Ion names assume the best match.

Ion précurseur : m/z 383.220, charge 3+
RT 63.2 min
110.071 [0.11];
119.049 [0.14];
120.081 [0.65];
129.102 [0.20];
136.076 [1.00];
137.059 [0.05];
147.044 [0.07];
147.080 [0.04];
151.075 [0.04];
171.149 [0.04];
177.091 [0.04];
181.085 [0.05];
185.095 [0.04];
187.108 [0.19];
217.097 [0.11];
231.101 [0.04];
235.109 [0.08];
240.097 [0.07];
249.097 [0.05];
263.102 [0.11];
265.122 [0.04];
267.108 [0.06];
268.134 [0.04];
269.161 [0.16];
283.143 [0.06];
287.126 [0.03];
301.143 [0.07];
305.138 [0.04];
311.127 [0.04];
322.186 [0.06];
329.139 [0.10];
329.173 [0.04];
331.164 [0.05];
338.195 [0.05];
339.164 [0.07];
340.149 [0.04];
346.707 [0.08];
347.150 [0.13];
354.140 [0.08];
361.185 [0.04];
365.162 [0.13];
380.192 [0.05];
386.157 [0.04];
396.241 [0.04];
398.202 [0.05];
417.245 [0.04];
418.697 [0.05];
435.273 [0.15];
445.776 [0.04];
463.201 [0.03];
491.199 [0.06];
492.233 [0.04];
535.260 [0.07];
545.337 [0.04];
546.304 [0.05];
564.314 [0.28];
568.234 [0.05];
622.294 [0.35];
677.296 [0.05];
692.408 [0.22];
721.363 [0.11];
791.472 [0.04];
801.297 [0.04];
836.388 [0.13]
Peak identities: y2 +RF at 322.186, y3 +I at 435.273, y4 +E at 564.314, y5 +K at 692.408, y5^2 at 346.707, y6 +V at 791.472, y6^2 at 396.241, y7^2 +V at 445.776, y4-H2O at 546.304, y5-NH3^2 at 338.195, b2-H2O at 240.097, b3-H2O at 339.164, b3-NH3 at 340.149, imm(F) at 120.081
Possible peptides:
#1 QEVVKEIRF, probability 0.99
Mods: none
Elemental formula: C52H86N14O15
Cleavages seen: 6 of 8
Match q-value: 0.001
From protein: DNA polymerase kappa (POLK, Q9UBT6)
Position in protein: 291-299
Probably co-isolated: YFDVSHEHL, charge 3, m/z 382.85; its peaks: y2 at 269.161, y3 at 398.202, y4 at 535.260, y5 at 622.294, y6 at 721.363, y7 at 836.388

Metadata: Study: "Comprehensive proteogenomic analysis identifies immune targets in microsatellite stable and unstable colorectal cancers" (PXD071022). The sample was prepared from Homo sapiens. Which protease was used? None; the peptides were measured undigested. Data acquired on Orbitrap Ascend.